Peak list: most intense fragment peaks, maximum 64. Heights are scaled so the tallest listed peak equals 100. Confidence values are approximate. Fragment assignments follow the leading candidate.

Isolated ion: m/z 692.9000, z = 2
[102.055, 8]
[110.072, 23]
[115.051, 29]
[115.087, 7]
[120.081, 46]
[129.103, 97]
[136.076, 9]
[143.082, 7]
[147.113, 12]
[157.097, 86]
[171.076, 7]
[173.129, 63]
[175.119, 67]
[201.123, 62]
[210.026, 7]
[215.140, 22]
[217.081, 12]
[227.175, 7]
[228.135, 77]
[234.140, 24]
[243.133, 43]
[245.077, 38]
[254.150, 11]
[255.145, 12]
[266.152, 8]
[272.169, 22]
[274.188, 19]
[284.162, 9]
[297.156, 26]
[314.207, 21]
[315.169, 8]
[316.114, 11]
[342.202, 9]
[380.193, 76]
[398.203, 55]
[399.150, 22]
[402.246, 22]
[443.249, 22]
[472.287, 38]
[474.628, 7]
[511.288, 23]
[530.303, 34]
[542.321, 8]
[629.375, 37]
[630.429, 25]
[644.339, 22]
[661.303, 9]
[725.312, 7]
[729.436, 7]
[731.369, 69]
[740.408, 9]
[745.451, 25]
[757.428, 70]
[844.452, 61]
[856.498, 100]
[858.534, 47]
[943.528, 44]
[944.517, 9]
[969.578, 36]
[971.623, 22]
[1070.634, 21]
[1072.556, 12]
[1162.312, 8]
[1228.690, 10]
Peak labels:
* 129.103 = a1
* 157.097 = b1
* 175.119 = y1
* 215.140 = internal-TL
* 228.135 = b2
* 274.188 = y2
* 297.156 = b3-H2O
* 315.169 = b3
* 398.203 = b4-H2O
* 402.246 = y3
* 511.288 = b5-H2O
* 530.303 = y4
* 629.375 = y5
* 740.408 = y6-NH3
* 757.428 = y6
* 856.498 = y7
* 969.578 = y8
* 1070.634 = y9
* 1228.690 = y11
Candidate sequences: {"[Carbamyl]-LASTLVQVQQVR": "high"}
Monoisotopic mass: 1383.7834 Da; Error: +1.5 ppm; Species: Homo sapiens; Stretches of unproven order: none
Looks chimeric with: SLLEVLSGDSLPR/2 at m/z 693.39, with b2 201.123, b3 314.207, b4 443.249, y4 472.287, b5 542.321, y6 644.339, y7 731.369, y8 844.452, y9 943.528

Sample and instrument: In terms of species, the sample is from Homo sapiens. The sample: material: lung tissue; clinical group: adjacent non-tumor lung; method: label-free LC-MS/MS, Q Exactive, basic reversed-phase fractionation; fraction: bRPLC fraction 06. The peptides result from digestion with trypsin. Peptides were fragmented with HCD.